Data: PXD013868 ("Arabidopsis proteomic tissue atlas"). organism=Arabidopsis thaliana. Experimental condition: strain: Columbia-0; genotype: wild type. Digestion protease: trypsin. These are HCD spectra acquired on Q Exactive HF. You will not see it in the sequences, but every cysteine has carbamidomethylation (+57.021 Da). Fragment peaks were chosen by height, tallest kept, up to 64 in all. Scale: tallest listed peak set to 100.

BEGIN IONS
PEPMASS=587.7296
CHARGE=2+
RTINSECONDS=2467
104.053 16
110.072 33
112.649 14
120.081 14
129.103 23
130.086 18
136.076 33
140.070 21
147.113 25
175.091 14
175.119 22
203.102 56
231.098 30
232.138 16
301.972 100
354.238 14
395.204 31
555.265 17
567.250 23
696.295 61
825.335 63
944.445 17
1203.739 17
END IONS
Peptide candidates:
1) MAM(+15.99)EEGDYGR (about even, 60%)
2) M(+15.99)AMEEGDYGR (about even, 40%)
Fragment ions (best match): y7 825.335, y6 696.295, immonium Y 136.076, y3 395.204, y5 567.250, y1 175.119, y2 232.138, immonium M 104.053, a2 175.091